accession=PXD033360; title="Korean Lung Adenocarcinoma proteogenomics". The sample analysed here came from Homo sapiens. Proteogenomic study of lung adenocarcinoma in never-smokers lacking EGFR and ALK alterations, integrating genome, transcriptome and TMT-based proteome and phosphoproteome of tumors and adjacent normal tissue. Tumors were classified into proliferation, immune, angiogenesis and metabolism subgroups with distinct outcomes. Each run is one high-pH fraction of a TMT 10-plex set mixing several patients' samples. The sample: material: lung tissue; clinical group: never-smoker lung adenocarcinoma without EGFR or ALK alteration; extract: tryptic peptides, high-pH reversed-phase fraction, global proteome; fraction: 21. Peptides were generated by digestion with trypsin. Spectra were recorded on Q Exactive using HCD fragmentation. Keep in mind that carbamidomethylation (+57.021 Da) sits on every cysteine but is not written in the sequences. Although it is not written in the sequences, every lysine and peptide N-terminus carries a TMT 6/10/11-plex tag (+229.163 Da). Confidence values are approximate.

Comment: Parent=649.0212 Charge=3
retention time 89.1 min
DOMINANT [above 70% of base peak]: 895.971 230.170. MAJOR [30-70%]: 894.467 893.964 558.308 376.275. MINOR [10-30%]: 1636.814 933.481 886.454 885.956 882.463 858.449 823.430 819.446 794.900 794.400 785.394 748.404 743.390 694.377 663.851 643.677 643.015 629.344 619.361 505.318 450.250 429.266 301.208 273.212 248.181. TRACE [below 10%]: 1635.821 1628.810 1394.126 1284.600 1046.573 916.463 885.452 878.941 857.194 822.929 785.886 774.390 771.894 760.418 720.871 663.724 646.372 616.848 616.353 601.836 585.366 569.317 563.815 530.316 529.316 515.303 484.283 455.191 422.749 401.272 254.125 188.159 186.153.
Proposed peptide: AQEANRLNAENEK - very strong
PTMs: only the fixed ones
Molecular formula: C75[13C]8H139N23[15N]2O28
Share of listed intensity explained: 53%
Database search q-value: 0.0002
Precursor neutral mass: 1944.042 Da
Residues whose order the peaks leave open: none
Fragment ions:
cleaved tag	230.170
y1	376.275
b3	558.308
y6	933.481
b4	629.344
y3	619.361
b1	301.208
y5	819.446
y2	505.318
b2	429.266
b6-17	882.463
a1	273.212
y10^2	694.377
y4	748.404
b12^2	785.394
b10^2	663.851
p-18^3	643.015
b5	743.390
b6^2	450.250
y7	1046.573
a3	530.316
b8^2	563.815
a2	401.272
y8^2	601.836
b11^2	720.871
y12^2	822.929
y6-17	916.463